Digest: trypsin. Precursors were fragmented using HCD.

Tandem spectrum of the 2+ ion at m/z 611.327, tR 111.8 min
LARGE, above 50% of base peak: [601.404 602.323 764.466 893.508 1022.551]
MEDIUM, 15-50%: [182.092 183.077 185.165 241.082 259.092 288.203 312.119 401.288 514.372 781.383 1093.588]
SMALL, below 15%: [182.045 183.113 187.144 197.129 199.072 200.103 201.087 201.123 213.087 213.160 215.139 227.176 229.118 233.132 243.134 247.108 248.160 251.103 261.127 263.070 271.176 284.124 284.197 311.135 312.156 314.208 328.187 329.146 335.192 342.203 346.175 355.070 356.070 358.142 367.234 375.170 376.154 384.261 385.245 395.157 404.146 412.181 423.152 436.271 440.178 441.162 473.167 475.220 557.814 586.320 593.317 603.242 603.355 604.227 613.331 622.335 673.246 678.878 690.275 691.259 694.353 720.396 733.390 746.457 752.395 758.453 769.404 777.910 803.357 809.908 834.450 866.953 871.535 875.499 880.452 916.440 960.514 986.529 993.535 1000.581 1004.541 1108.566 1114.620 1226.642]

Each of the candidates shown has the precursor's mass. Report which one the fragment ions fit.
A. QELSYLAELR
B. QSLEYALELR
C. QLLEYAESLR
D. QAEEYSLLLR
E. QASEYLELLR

Option D.

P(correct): 0.99
Ions assigned: b2-H2O 182.09, b2-NH3 183.08, internal SL-H2O 183.11, b2 200.10, internal AE 201.09, internal SL 201.12, internal LL 227.18, internal EE-H2O 241.08, internal YS 251.10, internal EE 259.09, y2-NH3 271.18, y2 288.20, b3-H2O 311.14, b3-NH3 312.12, internal SLL 314.21, b3 329.15, y3-NH3 384.26, y3 401.29, b4-H2O 440.18, b4-NH3 441.16, y4 514.37, y5 601.40, p-H2O(2+) 602.32, b5-H2O 603.24, b5-NH3 604.23, b6-H2O 690.28, b6-NH3 691.26, y6-H2O 746.46, y6 764.47, b7-H2O 803.36, y7-H2O 875.50, y7 893.51, b8-H2O 916.44, y8-H2O 1004.54, y8 1022.55, y9 1093.59
Likely co-fragmented peptide: VLDM(+15.99)LENEIRPGISTK/3 at m/z 610.99, with b2 213.16, y2 248.16, b3 328.19, y3 335.19, b4 475.22, y7 758.45, y8 871.54, y9 1000.58, y10 1114.62